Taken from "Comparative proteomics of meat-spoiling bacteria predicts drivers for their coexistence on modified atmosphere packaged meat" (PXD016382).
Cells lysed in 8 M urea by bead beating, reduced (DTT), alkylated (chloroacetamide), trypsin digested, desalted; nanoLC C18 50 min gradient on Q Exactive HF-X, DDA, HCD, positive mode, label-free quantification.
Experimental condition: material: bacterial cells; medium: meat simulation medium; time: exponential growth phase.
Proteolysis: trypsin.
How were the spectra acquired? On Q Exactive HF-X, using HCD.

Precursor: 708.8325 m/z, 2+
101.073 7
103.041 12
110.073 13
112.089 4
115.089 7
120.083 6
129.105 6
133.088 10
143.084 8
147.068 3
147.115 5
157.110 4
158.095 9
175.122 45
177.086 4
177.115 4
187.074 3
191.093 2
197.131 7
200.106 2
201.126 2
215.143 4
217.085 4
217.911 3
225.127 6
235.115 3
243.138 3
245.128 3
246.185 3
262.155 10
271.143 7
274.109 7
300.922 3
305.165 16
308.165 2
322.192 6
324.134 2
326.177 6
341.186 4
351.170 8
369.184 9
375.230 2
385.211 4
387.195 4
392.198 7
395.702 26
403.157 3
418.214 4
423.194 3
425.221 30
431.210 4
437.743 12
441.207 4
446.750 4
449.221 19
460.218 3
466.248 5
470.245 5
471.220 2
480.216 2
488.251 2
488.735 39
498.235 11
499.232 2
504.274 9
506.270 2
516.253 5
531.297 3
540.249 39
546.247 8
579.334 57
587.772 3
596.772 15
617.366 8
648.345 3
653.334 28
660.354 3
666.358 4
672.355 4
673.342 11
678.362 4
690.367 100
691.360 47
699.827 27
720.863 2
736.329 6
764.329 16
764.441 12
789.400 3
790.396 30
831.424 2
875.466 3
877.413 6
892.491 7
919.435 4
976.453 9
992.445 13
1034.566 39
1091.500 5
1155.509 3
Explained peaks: 175.122 [y1 +R] | 262.155 [y2 +S] | 425.221 [y3 +Y] | 540.249 [y4 +D] | 653.334 [y5 +I] | 790.396 [y6 +H] | 395.702 [y6^2+] | 919.435 [y7 +E] | 460.218 [y7^2+] | 976.453 [y8 +G] | 488.735 [y8^2+] | 1091.500 [y9 +D] | 546.247 [y9^2+] | 596.772 [y10^2+ +T] | 225.127 [b2 +(pyro)-QL] | 326.177 [b3 +T] | 441.207 [b4 +D] | 498.235 [b5 +G] | 764.329 [b7 +EH] | 877.413 [b8 +I] | 992.445 [b9 +D] | 1155.509 [b10 +Y] | 157.110 [y1-H2O] | 158.095 [y1-NH3] | 245.128 [y2-NH3] | 587.772 [y10-H2O^2+] | 308.165 [b3-H2O] | 423.194 [b4-H2O] | 480.216 [b5-H2O] | 197.131 [a2] | 699.827 [precursor-H2O^2+] | 274.109 [internal-TDG] | 324.134 [internal-GEH] | 387.195 [internal-LTDG] | 101.073 [immonium Q] | 110.073 [immonium H] | 112.089 [immonium R-NH3]
Plausible peptides:
* (pyro)-QLTDGEHIDYSR: almost certain
PTMs: cyclisation to pyroglutamate on the N-terminus
Molecular formula: C60H89N17O23
Cleavages seen: 10 of 11
Organism: Brochothrix thermosphacta
Residues whose order the peaks leave open: Q1-L2